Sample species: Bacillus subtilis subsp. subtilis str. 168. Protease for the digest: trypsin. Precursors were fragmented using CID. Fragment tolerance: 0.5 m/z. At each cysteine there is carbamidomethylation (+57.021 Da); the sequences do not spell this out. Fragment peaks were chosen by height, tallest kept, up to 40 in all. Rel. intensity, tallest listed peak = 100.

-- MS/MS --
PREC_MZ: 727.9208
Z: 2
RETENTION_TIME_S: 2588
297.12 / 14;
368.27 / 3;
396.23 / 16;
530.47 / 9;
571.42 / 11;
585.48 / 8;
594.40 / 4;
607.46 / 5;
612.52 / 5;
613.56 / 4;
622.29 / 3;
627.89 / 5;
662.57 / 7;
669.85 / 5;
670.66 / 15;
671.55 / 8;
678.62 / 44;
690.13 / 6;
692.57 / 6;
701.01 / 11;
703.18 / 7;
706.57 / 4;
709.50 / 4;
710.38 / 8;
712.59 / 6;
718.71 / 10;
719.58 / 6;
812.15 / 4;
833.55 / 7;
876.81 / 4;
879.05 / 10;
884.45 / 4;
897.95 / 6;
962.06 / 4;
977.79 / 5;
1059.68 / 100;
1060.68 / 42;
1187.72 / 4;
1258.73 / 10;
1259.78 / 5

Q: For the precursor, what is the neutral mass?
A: 1453.827 Da, obtained as 2 × (m/z − 1.00728).

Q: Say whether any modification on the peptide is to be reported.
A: No modification to report.

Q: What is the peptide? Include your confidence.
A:
1) VPAQPEYVGIIRL | very strong

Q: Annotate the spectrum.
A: y5 = 571.42, y6 = 670.66, y7 = 833.55, y9 = 1059.68, y9(2+) = 530.47, y10 = 1187.72, y11 = 1258.73, y12(2+) = 678.62, b4 = 396.23, b6 = 622.29, b8 = 884.45, y10-H2O(2+) = 585.48, a4 = 368.27, precursor-H2O(2+) = 718.71, y6 iso1 = 671.55, y9 iso1 = 1060.68, y11 iso1 = 1259.78

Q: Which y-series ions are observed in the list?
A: y5, y6, y7, y9, y10, y11 and y12.